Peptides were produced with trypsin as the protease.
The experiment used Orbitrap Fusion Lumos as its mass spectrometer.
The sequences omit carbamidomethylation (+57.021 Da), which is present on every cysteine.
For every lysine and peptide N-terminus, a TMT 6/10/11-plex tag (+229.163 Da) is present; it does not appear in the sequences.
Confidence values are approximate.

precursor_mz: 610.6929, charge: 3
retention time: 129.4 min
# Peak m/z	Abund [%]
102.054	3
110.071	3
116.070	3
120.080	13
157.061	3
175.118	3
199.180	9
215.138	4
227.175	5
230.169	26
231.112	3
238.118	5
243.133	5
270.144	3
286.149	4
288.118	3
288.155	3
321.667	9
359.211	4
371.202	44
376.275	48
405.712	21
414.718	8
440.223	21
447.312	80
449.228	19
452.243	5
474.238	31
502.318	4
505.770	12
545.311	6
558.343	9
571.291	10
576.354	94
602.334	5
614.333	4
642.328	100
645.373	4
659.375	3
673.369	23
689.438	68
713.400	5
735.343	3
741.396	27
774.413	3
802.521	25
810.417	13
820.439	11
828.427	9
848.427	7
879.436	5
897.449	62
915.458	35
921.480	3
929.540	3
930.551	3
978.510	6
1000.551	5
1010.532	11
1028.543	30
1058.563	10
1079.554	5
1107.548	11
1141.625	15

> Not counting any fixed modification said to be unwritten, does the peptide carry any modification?
None.

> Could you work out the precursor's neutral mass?
Multiplying (m/z − 1.00728) by 3 gives a neutral mass of 1829.057 Da.

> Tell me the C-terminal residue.
That is lysine (K).

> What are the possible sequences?
EDPAVSSLLIEAK
Confidence: high

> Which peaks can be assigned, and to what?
{"immonium E": 102.054, "LL-CO internal": 199.180, "IE-CO internal": 215.138, "LL internal": 227.175, "intact tag": 230.169, "IE internal": 243.133, "SSL-H2O internal": 270.144, "SSL internal": 288.155, "b1": 359.211, "y1": 376.275, "y2": 447.312, "b2": 474.238, "y3-H2O": 558.343, "b3": 571.291, "y3": 576.354, "a4": 614.333, "b4": 642.328, "y4": 689.438, "a5": 713.400, "b5": 741.396, "y5": 802.521, "b6-H2O": 810.417, "b6": 828.427, "b7-H2O": 897.449, "b7": 915.458, "a8": 1000.551, "b8-H2O": 1010.532, "b8": 1028.543, "b9": 1141.625}

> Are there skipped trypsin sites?
There are none.

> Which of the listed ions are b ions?
b1, b2, b3, b4, b5, b6, b7, b8 and b9.